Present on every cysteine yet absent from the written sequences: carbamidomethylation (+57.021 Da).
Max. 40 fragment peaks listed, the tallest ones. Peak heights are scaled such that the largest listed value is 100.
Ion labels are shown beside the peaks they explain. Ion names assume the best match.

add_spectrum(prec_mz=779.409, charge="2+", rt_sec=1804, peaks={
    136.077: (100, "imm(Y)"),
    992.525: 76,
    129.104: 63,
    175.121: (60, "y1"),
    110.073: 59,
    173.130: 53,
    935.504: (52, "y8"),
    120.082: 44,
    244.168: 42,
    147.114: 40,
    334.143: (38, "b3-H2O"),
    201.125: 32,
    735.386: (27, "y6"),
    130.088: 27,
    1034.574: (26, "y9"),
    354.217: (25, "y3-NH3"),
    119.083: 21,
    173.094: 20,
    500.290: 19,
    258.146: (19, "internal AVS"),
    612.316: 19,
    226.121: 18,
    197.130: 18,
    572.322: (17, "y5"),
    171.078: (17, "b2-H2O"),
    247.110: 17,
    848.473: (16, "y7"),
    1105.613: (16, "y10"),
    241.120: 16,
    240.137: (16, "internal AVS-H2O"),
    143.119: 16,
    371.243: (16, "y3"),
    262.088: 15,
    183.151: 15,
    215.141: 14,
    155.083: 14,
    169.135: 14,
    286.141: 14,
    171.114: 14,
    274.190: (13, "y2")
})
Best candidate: TSYTAVSLYSNPVR
Confidence in the match: confident, 99%
Alternatives: none close
Modifications: none
Molecular formula: C69H108N18O23
Monoisotopic mass: 1556.7835 Da
Protein match: Decorin (Dcn, Q01129)
Residues: 317-330
Observed mass: 1556.803 Da

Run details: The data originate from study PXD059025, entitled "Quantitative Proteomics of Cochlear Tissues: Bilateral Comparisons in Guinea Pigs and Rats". Species in the dataset: Rattus norvegicus and Cavia porcellus. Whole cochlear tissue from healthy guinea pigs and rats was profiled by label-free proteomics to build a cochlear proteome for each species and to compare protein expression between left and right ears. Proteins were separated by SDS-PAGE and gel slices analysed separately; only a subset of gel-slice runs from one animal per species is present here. Sample conditions: run type: fraction series; material: cochlea (whole tissue); health: healthy; extract: SDS-PAGE in-gel trypsin digest; fraction: gel slice 4. The peptides result from digestion with trypsin. Tandem mass spectra were obtained on Q Exactive by means of HCD fragmentation.